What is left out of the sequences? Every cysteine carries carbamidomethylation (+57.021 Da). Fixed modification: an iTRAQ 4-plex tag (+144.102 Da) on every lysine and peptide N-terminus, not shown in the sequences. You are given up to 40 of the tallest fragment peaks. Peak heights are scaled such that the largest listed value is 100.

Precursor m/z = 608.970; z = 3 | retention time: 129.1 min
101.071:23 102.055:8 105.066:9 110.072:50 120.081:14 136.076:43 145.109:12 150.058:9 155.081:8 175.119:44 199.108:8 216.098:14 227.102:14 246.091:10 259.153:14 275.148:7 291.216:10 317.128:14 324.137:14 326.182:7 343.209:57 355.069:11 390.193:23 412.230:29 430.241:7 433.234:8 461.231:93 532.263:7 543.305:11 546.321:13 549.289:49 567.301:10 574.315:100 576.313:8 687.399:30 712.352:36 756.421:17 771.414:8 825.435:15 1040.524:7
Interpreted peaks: 101.07 Imm-Q; 110.07 Imm-H; 136.08 Imm-Y; 145.11 cleaved tag; 175.12 y(1); 216.10 SQ internal; 259.15 b(1); 275.15 y(5)-H3PO4²⁺; 324.14 y(5)²⁺; 326.18 y(3)-NH3; 343.21 y(3); 390.19 b(2); 412.23 y(4)-H3PO4; 433.23 a(3); 461.23 b(3); 546.32 a(4); 549.29 y(5)-H3PO4; 574.32 b(4); 576.31 precursor-H3PO4³⁺; 687.40 b(5); 712.35 y(6)-H3PO4; 756.42 b(6)-H2O; 825.44 y(7)-H3PO4; 1040.52 y(9)-H3PO4
Peptide call: NMALLSQLYHS[Phospho]PAR [99%]
PTMs: phosphorylation on S11; Formula: C74[13C]3H126N22[15N]O24PS; Monoisotopic mass: 1823.8875 Da; Explained intensity: 82%; Bonds covered: 8 of 13; Taxon: Mus musculus; Neutral mass: 1823.888 Da; Order taken from the database: S6-Y9, H10-S11, P12-A13

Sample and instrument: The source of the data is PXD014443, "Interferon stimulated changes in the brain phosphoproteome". Source organism: Mus musculus. The study asks how type I interferon (IFN-α) changes protein phosphorylation in the brain. Primary mouse microglia and astrocytes were treated with IFN-α for 0, 5, 15 and 30 min, and cerebella of transgenic GIFN39 mice with brain-targeted IFN-α production were compared with wild-type mice. Conditions were multiplexed with isobaric labels, and peptides were split into phospho-enriched and non-phosphorylated populations with HILIC fractionation. Recorded for this sample: material: primary astrocytes; extract: singly phosphorylated peptides; fraction: 2. The digesting enzyme was trypsin. Acquisition instrument: Q Exactive.